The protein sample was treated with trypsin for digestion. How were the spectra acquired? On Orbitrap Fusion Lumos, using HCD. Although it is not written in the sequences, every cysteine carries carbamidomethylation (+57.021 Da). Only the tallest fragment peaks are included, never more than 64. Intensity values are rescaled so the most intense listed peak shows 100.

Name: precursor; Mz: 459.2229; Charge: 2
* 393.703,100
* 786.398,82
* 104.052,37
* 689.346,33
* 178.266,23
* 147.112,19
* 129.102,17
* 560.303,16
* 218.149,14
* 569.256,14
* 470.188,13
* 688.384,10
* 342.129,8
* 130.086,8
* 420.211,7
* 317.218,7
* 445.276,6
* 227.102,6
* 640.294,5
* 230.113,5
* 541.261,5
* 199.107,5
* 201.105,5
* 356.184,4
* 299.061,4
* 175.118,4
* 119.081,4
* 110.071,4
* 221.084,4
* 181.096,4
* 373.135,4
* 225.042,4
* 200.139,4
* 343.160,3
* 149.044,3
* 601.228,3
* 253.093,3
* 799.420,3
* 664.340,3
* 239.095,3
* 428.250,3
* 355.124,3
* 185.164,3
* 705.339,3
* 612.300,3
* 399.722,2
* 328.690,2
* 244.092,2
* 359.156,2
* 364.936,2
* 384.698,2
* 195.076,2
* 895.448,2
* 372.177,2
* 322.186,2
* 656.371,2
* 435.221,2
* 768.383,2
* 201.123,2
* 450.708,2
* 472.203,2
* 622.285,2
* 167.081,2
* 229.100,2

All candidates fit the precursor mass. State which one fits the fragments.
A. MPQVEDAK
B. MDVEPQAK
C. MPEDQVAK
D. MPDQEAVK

C; MPEDQVAK.

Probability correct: 99%
Peak labels: M immonium (104.052), y1-H2O (129.102), y1-NH3 (130.086), y1 (147.112), int PE-CO (199.107), y2-H2O (200.139), a2 (201.105), y2-NH3 (201.123), y2 (218.149), int PE (227.102), b2 (229.100), int DQ (244.092), y3 (317.218), int PED (342.129), int DQV (343.160), int EDQ-H2O (355.124), int EDQ (373.135), y7-H2O^2+ (384.698), y7^2+ (393.703), y4-NH3 (428.250), y4 (445.276), precursor-NH3^2+ (450.708), int PEDQ (470.188), int EDQV (472.203), y5 (560.303), int PEDQV (569.256), b5 (601.228), int PEDQVA (640.294), y6 (689.346), y7-H2O (768.383), y7 (786.398)